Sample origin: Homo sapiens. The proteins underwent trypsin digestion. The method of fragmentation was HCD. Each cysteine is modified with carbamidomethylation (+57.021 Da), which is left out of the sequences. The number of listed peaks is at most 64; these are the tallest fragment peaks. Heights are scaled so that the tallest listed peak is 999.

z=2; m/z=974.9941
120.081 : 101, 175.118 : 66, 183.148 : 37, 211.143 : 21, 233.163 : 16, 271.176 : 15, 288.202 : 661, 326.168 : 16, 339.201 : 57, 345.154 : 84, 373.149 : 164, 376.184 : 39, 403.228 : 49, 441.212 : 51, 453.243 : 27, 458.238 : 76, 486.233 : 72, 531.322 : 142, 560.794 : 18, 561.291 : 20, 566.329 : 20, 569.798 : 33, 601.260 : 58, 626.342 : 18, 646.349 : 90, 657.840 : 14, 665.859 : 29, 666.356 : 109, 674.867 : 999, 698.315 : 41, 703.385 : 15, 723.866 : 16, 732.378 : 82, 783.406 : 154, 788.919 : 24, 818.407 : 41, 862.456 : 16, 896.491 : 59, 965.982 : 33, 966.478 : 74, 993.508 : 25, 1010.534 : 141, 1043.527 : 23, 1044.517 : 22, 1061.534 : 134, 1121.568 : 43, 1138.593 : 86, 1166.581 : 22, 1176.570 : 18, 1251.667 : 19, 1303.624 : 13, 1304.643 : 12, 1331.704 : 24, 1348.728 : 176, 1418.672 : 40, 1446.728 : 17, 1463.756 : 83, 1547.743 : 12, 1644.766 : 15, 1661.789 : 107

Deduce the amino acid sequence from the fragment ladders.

The uncharged mass of the precursor at m/z 974.9941 (2+) is 1947.974 Da.

y ladder from the C-terminus, baseline water + proton = 19.018:
y1 175.118: +156.100 = R
y2 288.202: +113.084 = L/I
y3 403.228: +115.026 = D
y4 531.322: +128.094 = K
y5 646.349: +115.027 = D
y6 783.406: +137.057 = H
y7 896.491: +113.085 = L/I
y8 1010.534: +114.043 = N
y9 1138.593: +128.059 = Q
y10 1251.667: +113.074 = L/I
y11 1348.728: +97.061 = P
y12 1463.756: +115.028 = D
Spacing between the final y ion and MH+: 485.22 = residues left unassigned

b series, read from the N-terminus, starting from a proton (1.007):
b(n) 373.149: +372.142 = maybe W + W
b(n) 486.233: +113.084 = L/I
b(n) 601.260: +115.027 = D
b(n) 698.315: +97.055 = P
b(n) 1166.581: +468.266 = residues left unassigned
b(n) 1418.672: +252.091 = a gap that fits D + H (order open)
b(n) 1661.789: +243.117 = a gap that fits D + K, or G + W, or R + S (order open)
Interval from the last b ion to the full peptide (MH+ less H2O): 269.18 = a gap that fits L/I + R (order open)

These steps get as far as [372.142 Da]LDPLQNLHDKDLR, leaving the gaps open. L is written for L/I.

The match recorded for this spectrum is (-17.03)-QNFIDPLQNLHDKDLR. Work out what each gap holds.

372.142 = (-17.03)-QNF (calculated 372.143)
Peptide mass: 1947.980 Da (calculated).

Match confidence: very strong
Explained peaks: immonium F 120.081; y1 175.118; int(PL-CO) 183.148; int(PL) 211.143; y2-NH3 271.176; y2 288.202; int(IDP) 326.168; int(PLQ) 339.201; a3 345.154; b3 373.149; int(FID) 376.184; y3 403.228; int(PLQN) 453.243; a4 458.238; b4 486.233; y4 531.322; y9-H2O^2+ 560.794; y9-NH3^2+ 561.291; int(PLQNL) 566.329; y9^2+ 569.798; b5 601.260; y10^2+ 626.342; y5 646.349; y11-H2O^2+ 665.859; y11-NH3^2+ 666.356; y11^2+ 674.867; b6 698.315; int(PLQNLH) 703.385; y12-NH3^2+ 723.866; y12^2+ 732.378; y6 783.406; y13^2+ 788.919; y14^2+ 862.456; y7 896.491; precursor-H2O^2+ 965.982; precursor-NH3^2+ 966.478; y8-NH3 993.508; y8 1010.534; y9-NH3 1121.568; y9 1138.593; b10 1166.581; y10 1251.667; y11-NH3 1331.704; y11 1348.728; b12 1418.672; y12-NH3 1446.728; y12 1463.756; b14-NH3 1644.766; b14 1661.789